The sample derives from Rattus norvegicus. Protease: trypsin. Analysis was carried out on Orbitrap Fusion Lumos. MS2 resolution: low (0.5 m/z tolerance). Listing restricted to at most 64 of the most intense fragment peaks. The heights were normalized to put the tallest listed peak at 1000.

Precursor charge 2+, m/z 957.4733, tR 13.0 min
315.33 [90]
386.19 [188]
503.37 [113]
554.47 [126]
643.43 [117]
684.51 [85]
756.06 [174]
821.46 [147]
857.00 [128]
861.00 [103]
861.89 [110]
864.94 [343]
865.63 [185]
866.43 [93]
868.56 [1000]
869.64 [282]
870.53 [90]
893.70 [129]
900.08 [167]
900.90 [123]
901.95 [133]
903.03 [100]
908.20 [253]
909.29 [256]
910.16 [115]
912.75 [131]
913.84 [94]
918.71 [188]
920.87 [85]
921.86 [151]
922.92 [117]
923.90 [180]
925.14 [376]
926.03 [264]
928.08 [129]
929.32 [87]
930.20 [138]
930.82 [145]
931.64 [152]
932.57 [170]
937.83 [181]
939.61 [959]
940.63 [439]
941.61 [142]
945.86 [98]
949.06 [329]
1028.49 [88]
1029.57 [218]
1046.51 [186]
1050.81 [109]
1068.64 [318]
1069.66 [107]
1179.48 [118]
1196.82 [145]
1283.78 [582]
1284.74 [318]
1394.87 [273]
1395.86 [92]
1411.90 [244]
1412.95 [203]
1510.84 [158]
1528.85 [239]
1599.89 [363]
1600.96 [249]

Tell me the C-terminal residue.
The residue is lysine (K).

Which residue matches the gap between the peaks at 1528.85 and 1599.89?
The peaks are 71.04 apart, matching alanine (A) with residue mass 71.04.

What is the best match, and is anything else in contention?
NASMVQSQEAPKQEAPAK
Reliability: very strong

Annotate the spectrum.
* 868.56 = y8
* 939.61 = y9
* 1283.78 = y12
* 940.63 = y9 isotope
* 1599.89 = b15
* 864.94 = y16 2+
* 1068.64 = y10
* 1284.74 = y12 isotope
* 869.64 = y8 isotope
* 1600.96 = b15 isotope
* 1411.90 = y13
* 1528.85 = b14
* 1029.57 = b10-NH3
* 1412.95 = y13 isotope
* 386.19 = y4 or b4-H2O
* 1046.51 = b10
* 756.06 = y14 2+ or b14-H2O 2+
* 1510.84 = y14
* 821.46 = y15 2+
* 1196.82 = y11
* 643.43 = y6
* 503.37 = b5
* 1069.66 = y10 isotope
* 315.33 = y3
* 1028.49 = b10-H2O

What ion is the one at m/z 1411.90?
m/z 1411.90, ion y13, the last 13 residues (QSQEAPKQEAPAK), charge 1+.

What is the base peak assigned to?
m/z 868.56 represents y8, namely the last 8 residues (PKQEAPAK), charge 1+.

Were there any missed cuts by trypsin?
1 missed: after K12.